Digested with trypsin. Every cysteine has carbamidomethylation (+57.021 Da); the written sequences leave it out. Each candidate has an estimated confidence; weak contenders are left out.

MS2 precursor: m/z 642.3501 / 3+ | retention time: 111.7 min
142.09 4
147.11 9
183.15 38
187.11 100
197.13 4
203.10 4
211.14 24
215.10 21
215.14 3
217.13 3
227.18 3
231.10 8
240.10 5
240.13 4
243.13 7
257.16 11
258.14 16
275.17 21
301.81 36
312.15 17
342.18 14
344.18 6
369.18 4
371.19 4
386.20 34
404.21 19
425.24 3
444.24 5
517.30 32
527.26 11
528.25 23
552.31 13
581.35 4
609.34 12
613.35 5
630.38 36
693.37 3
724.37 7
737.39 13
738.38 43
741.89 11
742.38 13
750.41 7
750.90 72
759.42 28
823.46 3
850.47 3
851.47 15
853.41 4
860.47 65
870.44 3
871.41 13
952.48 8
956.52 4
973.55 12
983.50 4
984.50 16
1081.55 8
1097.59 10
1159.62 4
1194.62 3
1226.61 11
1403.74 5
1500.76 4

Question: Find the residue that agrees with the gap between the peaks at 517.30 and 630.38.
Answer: The interval measures 113.08 and matches leucine or isoleucine (L/I), residue mass 113.08.

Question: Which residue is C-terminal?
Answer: Lysine, written K.

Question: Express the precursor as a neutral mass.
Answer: With 1.00728 as the proton mass, (m/z − 1.00728) × 3 = 1924.028 Da.

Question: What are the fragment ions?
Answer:
  187.11 a2
  750.90 y13 2+
  860.47 y7
  183.15 internal-PL-CO
  630.38 y5
  386.20 y3-H2O
  517.30 y4
  759.42 y6
  211.14 internal-PL
  528.25 internal-PPFGQ[Deamidated]
  215.10 b2
  275.17 y2
  404.21 y3
  312.15 b3
  258.14 y2-NH3
  342.18 internal-PPF
  742.38 y6-NH3
  552.31 internal-PLPPF
  973.55 y8
  609.34 internal-PLPPFG
  741.89 y13-H2O 2+
  257.16 y2-H2O
  147.11 y1
  952.48 b9
  231.10 internal-TE
  243.13 internal-Q[Deamidated]L
  344.18 internal-Q[Deamidated]LT
  1403.74 y12
  613.35 y5-NH3
  1159.62 y10
  371.19 internal-IEQ
  956.52 y8-NH3
  197.13 internal-VP
  203.10 internal-TE-CO
  425.24 b4
  215.14 internal-LT
  693.37 y12-H2O 2+
  227.18 internal-II

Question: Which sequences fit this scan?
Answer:
1. DVPLPPFGQ[Deamidated]LTEIIEQK: 0.95

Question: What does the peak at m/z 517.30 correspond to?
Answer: At m/z 517.30 the ion is y4, which denotes the last 4 residues (IEQK), charge 1+.

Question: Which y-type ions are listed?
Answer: y1, y2, y3, y4, y5, y6, y7, y8, y10, y12 and y13.